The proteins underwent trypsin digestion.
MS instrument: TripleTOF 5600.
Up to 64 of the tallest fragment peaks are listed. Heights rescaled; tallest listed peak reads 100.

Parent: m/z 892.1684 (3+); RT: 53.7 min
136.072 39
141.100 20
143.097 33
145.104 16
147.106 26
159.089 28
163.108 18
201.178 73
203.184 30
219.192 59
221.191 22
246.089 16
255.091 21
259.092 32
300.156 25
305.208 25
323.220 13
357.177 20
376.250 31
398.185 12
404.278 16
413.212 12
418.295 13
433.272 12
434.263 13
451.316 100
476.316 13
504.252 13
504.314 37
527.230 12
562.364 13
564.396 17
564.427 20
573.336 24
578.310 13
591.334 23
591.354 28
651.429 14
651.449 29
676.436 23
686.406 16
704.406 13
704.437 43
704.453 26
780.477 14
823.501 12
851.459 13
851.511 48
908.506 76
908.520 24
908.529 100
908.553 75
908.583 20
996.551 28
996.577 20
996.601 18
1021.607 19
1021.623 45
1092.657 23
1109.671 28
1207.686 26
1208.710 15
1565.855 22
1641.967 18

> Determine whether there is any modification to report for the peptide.
Yes, this peptide carries an iTRAQ 8-plex tag on the N-terminus and an iTRAQ 8-plex tag on K20.

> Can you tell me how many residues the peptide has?
Its length is 20 residues.

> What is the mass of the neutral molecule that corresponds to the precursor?
Evaluating 3 × (m/z − 1.00728) gives 2673.483 Da.

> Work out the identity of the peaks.
451.316 y1, 564.396 y2, 651.429 y3, 780.477 y4, 996.551 y6, 376.250 b1, 433.272 b2, 504.314 b3, 591.334 b4, 704.437 b5, 908.520 b7, 1021.607 b8, 1092.657 b9, 1207.686 b10, 1565.855 b13, 573.336 b4-H2O, 686.406 b5-H2O, 476.316 a3, 300.156 int(IAD), 357.177 int(GIAD)

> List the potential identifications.
(itraq8)-AGASLFGIADLNMLSEESLK(itraq8)
Confidence in the match: 99%